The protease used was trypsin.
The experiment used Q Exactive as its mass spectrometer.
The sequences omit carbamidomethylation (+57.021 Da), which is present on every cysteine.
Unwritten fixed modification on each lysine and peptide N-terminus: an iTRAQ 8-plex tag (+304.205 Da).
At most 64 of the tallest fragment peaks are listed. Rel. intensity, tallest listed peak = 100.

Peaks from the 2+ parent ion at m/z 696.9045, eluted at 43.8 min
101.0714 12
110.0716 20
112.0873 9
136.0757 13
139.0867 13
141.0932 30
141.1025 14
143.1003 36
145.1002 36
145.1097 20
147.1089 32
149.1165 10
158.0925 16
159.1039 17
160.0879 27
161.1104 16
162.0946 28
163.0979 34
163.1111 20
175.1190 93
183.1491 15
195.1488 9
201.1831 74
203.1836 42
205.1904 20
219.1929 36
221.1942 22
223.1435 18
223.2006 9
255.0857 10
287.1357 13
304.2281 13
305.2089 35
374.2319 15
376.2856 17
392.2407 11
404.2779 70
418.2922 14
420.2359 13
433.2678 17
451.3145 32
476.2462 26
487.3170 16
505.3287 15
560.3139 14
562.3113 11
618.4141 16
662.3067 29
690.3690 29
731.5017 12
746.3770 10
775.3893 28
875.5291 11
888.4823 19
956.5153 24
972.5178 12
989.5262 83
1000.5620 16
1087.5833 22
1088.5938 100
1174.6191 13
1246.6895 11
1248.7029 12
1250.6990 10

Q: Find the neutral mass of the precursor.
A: 1391.794 Da, the result of (m/z minus 1.00728) times 2.

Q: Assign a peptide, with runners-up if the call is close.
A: VTILGETAER, probability 0.99

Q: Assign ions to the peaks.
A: {"175.1190": "y(1)", "476.2462": "y(4)", "662.3067": "y(6)", "775.3893": "y(7)", "888.4823": "y(8)", "989.5262": "y(9)", "404.2779": "b(1)", "505.3287": "b(2)", "618.4141": "b(3)", "731.5017": "b(4)", "158.0925": "y(1)-NH3", "287.1357": "y(2)-NH3", "972.5178": "y(9)-NH3", "487.3170": "b(2)-H2O", "376.2856": "a(1)", "112.0873": "immonium R-NH3"}

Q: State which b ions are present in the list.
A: b1, b2, b3 and b4.

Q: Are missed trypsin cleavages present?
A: No missed cleavages.

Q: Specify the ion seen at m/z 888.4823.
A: The peak at m/z 888.4823 comes from y(8), that is, the last 8 residues (ILGETAER), charge 1+.

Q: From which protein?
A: Spectrin alpha chain, erythrocytic 1 (SPTA1, P02549), residues 1239 to 1248.